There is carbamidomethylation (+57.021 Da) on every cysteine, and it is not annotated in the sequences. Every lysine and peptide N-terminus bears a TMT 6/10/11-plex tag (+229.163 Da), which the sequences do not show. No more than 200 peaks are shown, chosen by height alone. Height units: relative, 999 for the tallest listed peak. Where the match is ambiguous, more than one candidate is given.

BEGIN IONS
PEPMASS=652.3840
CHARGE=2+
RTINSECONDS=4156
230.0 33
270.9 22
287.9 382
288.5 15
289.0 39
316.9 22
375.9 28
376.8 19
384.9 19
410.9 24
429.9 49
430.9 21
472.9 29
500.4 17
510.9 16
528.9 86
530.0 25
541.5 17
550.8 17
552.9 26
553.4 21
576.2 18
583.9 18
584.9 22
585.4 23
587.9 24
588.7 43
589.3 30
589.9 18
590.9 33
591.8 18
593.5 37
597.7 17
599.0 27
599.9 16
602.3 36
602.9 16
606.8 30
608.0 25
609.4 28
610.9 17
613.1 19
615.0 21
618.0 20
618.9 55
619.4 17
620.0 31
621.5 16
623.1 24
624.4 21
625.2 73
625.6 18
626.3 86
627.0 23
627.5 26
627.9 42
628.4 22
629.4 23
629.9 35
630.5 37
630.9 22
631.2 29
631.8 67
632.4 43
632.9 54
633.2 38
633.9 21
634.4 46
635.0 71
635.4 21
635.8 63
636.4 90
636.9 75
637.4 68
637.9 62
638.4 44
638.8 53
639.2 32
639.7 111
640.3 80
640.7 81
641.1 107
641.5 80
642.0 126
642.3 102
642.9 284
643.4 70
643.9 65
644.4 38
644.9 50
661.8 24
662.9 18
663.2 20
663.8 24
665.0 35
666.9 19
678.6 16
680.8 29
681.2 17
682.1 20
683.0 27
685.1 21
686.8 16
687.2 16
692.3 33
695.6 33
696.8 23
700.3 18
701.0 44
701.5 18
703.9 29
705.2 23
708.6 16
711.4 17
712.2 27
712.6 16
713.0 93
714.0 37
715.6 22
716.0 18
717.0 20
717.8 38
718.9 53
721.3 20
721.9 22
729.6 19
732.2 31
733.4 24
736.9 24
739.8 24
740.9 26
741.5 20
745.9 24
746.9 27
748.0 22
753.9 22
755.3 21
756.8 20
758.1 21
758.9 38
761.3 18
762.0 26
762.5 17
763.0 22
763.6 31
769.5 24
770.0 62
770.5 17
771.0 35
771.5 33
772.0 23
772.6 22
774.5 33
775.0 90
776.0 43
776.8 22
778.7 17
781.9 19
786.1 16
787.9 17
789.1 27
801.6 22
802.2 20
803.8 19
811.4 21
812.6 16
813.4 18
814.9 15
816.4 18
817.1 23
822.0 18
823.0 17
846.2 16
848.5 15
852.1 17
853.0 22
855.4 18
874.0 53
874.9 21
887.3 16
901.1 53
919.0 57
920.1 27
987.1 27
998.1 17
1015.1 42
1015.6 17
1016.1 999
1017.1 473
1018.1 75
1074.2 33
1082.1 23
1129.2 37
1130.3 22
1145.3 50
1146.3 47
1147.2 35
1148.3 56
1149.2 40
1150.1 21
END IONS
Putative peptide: SLVLAGMN[Deamidated]LR
ID confidence: 0.95
Modified residues: deamidation on N8 | Chemical formula: C54[13C]4H103N14[15N]O16S | Precursor mass error: +0.2 ppm | Matched intensity: 30% | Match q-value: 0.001 | Protein: Leucine-rich repeat neuronal protein 2 (LRRN2, O75325) | Protein positions: 217-226 | Organism: Homo sapiens | Precursor neutral mass: 1302.753 Da | Residues the ladder does not order: M7-N8
Peak annotations: {"287.9": "y(2)+", "316.9": "b(1)+", "429.9": "b(2)+", "528.9": "b(3)+", "530.0": "b(3)+ 13C", "590.9": "y(5)+", "642.0": "b(4)+", "713.0": "b(5)+", "714.0": "b(5)+ 13C", "770.0": "b(6)+", "775.0": "y(7)+", "776.0": "y(7)+ 13C", "1016.1": "b(8)+", "1017.1": "b(8)+ 13C", "1129.2": "b(9)+", "1130.3": "b(9)+ 13C"}

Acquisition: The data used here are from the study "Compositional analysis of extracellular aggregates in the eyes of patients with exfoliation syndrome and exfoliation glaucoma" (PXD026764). Sample organism: Homo sapiens. Experimental condition: material: lens capsule; fraction: 29% acetonitrile elution step. Digestion was done with trypsin. Fragmentation was carried out by CID, with Orbitrap Fusion as the instrument. Fragment m/z values are accurate only to about 0.5.